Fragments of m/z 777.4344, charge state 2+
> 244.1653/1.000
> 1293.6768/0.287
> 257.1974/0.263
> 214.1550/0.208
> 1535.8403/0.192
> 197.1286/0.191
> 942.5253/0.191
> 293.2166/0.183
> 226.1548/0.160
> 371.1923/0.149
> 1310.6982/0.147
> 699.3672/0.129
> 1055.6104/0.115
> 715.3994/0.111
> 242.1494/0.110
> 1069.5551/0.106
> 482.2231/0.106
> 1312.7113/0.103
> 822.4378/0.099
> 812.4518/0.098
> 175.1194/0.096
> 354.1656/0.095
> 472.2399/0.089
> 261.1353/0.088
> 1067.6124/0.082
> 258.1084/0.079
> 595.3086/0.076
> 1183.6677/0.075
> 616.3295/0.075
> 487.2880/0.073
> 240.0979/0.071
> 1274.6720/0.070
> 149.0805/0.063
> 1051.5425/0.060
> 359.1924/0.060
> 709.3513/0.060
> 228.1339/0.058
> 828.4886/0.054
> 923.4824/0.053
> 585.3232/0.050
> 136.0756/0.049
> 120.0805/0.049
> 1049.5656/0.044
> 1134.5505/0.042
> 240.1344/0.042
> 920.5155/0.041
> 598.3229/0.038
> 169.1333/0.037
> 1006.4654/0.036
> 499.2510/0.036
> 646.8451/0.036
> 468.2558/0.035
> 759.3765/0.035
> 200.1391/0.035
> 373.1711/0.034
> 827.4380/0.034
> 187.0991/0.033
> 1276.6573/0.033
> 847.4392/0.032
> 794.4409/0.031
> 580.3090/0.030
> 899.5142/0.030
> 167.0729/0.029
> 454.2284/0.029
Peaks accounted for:
244.1653 → y2+ +PK
359.1924 → y3+ +D
487.2880 → y4+ +K
616.3295 → y5+ +E
715.3994 → y6+ +V
828.4886 → y7+ +I
942.5253 → y8+ +N
1055.6104 → y9+ +L
1183.6677 → y10+ +Q
1312.7113 → y11+ +E
242.1494 → b2+ +QL
371.1923 → b3+ +E
499.2510 → b4+ +Q
1310.6982 → b11+
226.1548 → y2-H2O+
598.3229 → y5-H2O+
354.1656 → b3-NH3+
482.2231 → b4-NH3+
595.3086 → b5-NH3+
709.3513 → b6-NH3+
822.4378 → b7-NH3+
920.5155 → b8-H2O+
1049.5656 → b9-H2O+
1293.6768 → b11-NH3+
646.8451 → b11-H2O++
214.1550 → a2+
200.1391 → int(LN-CO)
228.1339 → int(LN)
240.0979 → int(EQ-H2O)
258.1084 → int(EQ)
373.1711 → int(EKD)
472.2399 → int(VEKD)
Leading candidate: QLEQLNIVEKDPK
Assignment confidence: almost certain, 99%
Alternatives: none close
Mods: none | Chemical formula: C68H116N18O23 | Error: +5.3 ppm | Cleavages seen: 10 of 12

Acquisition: Conditions of this sample: organism: Physcomitrella patens. The protein sample was treated with trypsin for digestion. The mass spectrometer used for acquisition was Q Exactive.